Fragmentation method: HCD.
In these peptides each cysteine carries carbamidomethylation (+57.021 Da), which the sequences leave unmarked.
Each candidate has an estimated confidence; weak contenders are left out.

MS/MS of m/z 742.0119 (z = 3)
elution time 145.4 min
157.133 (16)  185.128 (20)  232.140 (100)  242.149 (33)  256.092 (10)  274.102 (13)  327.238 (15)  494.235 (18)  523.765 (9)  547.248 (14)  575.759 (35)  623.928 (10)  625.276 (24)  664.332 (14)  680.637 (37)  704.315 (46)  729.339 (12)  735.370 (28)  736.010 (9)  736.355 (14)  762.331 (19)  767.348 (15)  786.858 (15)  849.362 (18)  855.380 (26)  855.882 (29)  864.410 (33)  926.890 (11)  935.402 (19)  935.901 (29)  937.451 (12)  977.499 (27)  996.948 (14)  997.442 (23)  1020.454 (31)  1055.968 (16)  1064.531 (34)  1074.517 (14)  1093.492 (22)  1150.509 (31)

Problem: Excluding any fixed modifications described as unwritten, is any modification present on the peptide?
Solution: No, there is none to report.

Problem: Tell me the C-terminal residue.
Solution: R (arginine).

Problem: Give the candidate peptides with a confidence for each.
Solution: IAGLCHDLGHGPFSHMFDGR (0.99)

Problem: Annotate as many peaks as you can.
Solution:
157.13,a2
185.13,b2
232.14,y2
242.15,b3
494.24,y4
547.25,y9^2
575.76,y10^2
625.28,y5
680.64,y18^3
704.32,y19^3
729.34,y13^2
736.01,precursor-18^3
762.33,y6
767.35,b7
786.86,y14^2
849.36,y7
855.38,y15^2
855.88,y15^2 iso1
926.89,y16-17^2
935.40,y16^2
935.90,y16^2 iso1
937.45,b9
996.95,b18^2
997.44,b18^2 iso1
1020.45,y18^2
1055.97,y19^2
1074.52,b10
1093.49,y9
1150.51,y10